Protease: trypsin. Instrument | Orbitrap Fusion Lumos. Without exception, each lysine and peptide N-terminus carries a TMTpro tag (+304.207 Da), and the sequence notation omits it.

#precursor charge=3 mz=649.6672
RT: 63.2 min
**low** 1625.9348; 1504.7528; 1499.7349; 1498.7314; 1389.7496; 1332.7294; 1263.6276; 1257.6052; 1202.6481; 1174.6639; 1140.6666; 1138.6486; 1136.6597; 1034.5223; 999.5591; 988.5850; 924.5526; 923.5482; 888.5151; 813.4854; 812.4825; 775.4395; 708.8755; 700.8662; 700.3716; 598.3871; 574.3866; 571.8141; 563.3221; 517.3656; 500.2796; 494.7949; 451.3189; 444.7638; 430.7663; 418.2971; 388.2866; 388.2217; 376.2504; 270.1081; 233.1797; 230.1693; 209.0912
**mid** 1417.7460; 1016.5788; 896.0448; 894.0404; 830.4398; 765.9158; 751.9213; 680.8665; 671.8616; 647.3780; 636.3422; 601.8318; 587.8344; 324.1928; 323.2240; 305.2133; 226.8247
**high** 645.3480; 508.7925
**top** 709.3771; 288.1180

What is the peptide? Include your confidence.
RADQIQWSAGIEPGD
Confidence: 0.99
Alternatives: none close

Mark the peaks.
mz,ion
288.1180,y3+ +PGD
647.3780,b3+ +RAD
324.1928,b3++
775.4395,b4+ +Q
388.2217,b4++
888.5151,b5+ +I
444.7638,b5++
1016.5788,b6+ +Q
508.7925,b6++
1202.6481,b7+ +W
601.8318,b7++
645.3480,b8++ +S
680.8665,b9++ +A
1417.7460,b10+ +G
709.3771,b10++
765.9158,b11++ +I
830.4398,b12++ +E
270.1081,y3-H2O+
999.5591,b6-NH3+
500.2796,b6-NH3++
636.3422,b8-H2O++
671.8616,b9-H2O++
700.3716,b10-H2O++
700.8662,b10-NH3++
988.5850,a6+
1174.6639,a7+
1389.7496,a10+
305.2133,intact tag

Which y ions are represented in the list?
y3.

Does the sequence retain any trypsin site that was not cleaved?
1 found, after R1.

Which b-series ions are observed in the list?
b3, b4, b5, b6, b7, b8, b9, b10, b11 and b12.

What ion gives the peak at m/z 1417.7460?
m/z 1417.7460 is b10+: the first 10 residues (RADQIQWSAG), charge 1+.